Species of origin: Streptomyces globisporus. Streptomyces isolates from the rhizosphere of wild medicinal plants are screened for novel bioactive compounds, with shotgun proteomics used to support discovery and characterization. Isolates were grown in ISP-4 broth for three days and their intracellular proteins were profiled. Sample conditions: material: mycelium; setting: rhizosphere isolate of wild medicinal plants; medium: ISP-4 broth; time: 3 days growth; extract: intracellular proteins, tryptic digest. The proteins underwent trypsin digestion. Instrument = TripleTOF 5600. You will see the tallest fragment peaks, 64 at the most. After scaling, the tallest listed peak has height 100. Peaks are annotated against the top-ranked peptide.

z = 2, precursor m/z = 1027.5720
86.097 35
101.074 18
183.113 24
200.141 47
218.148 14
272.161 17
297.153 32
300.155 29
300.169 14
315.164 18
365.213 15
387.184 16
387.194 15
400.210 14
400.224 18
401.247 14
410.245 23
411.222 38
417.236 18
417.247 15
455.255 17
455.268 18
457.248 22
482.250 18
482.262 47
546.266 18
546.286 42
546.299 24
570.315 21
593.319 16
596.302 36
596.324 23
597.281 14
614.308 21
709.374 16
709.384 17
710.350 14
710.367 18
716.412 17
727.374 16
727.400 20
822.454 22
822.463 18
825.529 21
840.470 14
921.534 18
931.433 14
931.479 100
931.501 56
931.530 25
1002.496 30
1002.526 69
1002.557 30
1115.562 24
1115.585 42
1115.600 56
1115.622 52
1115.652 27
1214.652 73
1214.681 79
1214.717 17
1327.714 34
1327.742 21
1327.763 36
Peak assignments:
* 218.148 = y2+
* 417.247 = y4+
* 546.286 = y5+
* 931.479 = y10+
* 1002.526 = y11+
* 1115.600 = y12+
* 1214.681 = y13+
* 1327.763 = y14+
* 315.164 = b3+
* 614.308 = b6+
* 727.400 = b7+
* 840.470 = b8+
* 272.161 = y3-NH3+
* 400.224 = y4-NH3+
* 457.248 = y10-H2O++
* 297.153 = b3-H2O+
* 410.245 = b4-H2O+
* 411.222 = b4-NH3+
* 482.262 = b5-NH3+
* 596.302 = b6-H2O+
* 597.281 = b6-NH3+
* 709.384 = b7-H2O+
* 710.367 = b7-NH3+
* 822.463 = b8-H2O+
* 921.534 = b9-H2O+
* 200.141 = a2+
* 300.155 = internal LAD
* 387.184 = internal SLAD
* 86.097 = Imm-L/I
First choice: QVSLADLIVLAGSAAVEQAAK - 99%
Mods: none | Calculated mass: 2053.1419 Da | Mass error: -6.1 ppm | Protein match: Catalase-peroxidase (katG, A0ABM9H6E3) | Protein positions: 548-568 | Protein's organism: Streptomyces globisporus | Neutral mass: 2053.129 Da | Residues whose order the peaks leave open: Q1-S3, L4-D6, G12-V16, Q18-A19, A20-K21